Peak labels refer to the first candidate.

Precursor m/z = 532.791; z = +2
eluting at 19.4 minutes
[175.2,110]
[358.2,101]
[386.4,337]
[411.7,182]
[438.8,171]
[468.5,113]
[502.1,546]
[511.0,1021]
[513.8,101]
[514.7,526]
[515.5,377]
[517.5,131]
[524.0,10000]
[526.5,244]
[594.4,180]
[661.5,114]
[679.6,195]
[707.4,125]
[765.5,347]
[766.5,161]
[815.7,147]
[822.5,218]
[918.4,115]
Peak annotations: {"386.4": "y4", "822.5": "y8", "524.0": "precursor-H2O^2+"}
Sequence: EIDLAHPAAK (0.35); ELDLAHPAAK (0.35); EIDIAHPAAK (0.15); ELDIAHPAAK (0.15)
I/L variants: identical fragment masses.
Neutral mass: 1063.567 Da

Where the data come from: Digested with trypsin. Mass spectrometer used: LTQ Orbitrap. Fragment masses are of low resolution, good to about 0.5 m/z.